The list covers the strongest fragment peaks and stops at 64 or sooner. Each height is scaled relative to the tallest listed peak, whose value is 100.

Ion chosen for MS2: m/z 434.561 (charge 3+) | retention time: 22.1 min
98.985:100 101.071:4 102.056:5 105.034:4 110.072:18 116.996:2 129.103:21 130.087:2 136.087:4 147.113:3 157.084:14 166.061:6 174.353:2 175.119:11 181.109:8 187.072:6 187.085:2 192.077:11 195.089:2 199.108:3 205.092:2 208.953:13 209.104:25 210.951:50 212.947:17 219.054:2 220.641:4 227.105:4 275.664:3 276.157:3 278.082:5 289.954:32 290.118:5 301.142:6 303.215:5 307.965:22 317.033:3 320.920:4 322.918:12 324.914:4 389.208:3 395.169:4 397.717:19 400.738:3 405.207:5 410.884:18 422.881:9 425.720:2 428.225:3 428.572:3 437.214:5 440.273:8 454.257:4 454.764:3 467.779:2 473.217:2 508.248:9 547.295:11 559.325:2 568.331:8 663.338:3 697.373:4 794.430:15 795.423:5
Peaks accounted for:
175.119,y1
303.215,y2
440.273,y3
220.641,y3^2
568.331,y4
697.373,y5
794.430,y6
397.717,y6^2
454.257,y7^2
547.295,y9^2
410.884,y10^3
209.104,b2
395.169,b4
508.248,b5
276.157,y4-NH3^2
389.208,y6-NH3^2
181.109,a2
437.214,internal HGEL
101.071,imm. Q
102.056,imm. E
110.072,imm. H
Assignment: AHGELPEQHKR - very high
Modified residues: none; Elemental formula: C55H88N20O17; Intensity explained: 32%; Cleavages seen: 9 of 10; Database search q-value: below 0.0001; Species: Homo sapiens; Neutral mass: 1300.661 Da

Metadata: Species in the dataset: Homo sapiens and Mus musculus. Peptides were generated by digestion with trypsin. Instrument of acquisition: Q Exactive.